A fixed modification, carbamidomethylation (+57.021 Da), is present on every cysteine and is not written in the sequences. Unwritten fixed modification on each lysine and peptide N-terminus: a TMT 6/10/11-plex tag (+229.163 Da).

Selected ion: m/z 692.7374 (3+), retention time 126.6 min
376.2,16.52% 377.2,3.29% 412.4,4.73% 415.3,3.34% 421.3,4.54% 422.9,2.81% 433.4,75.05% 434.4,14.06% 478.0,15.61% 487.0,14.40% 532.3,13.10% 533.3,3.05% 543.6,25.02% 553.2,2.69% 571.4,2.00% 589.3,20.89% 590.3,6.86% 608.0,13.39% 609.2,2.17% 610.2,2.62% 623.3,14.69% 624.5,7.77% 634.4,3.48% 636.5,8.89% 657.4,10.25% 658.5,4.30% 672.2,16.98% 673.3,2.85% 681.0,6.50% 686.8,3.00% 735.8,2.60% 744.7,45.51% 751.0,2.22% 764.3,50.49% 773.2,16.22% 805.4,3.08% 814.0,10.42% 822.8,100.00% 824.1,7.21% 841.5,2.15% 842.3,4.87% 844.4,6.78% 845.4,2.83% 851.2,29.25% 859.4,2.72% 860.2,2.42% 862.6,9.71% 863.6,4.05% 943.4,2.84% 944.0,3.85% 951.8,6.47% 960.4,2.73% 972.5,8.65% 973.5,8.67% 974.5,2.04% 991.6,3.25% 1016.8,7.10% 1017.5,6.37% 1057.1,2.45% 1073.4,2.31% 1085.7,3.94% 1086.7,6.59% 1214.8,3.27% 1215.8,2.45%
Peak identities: 376.2 is y1, 377.2 is y1 13C, 415.3 is y2-H2O, 433.4 is y2, 434.4 is y2 13C, 478.0 is b8-H2O(2+), 487.0 is b8(2+), 532.3 is y3, 533.3 is y3 13C, 589.3 is y4, 590.3 is y4 13C, 608.0 is b10(2+), 636.5 is b11(2+), 657.4 is b5, 658.5 is b5 13C, 744.7 is b13(2+), 764.3 is b14-H2O(2+), 773.2 is b14(2+), 805.4 is y6, 822.8 is b15(2+), 841.5 is b7-H2O, 851.2 is b16(2+), 859.4 is b7, 862.6 is y7, 863.6 is y7 13C, 972.5 is b8, 973.5 is y8-H2O, 991.6 is y8, 1085.7 is b9, 1214.8 is b10, 1215.8 is b10 13C
Best hit: ALSGVTTIIEGDTGVGK
Estimated probability: 99%
Modified residues: only the fixed ones; Precursor error: +1.2 ppm; Explained intensity: 74%; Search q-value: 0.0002; Taxon: Paratrimastix pyriformis; Measured neutral mass: 2075.190 Da

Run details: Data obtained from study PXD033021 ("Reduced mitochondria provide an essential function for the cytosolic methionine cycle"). The sample derives from Paratrimastix pyriformis. Sample details: material: cells; tmt channels: differential centrifugation subcellular fractions (LOPIT). Proteolytic enzyme: trypsin. The peptide ions were fragmented by CID; the mass spectrometer was Orbitrap Fusion. Fragment m/z values are accurate only to about 0.5.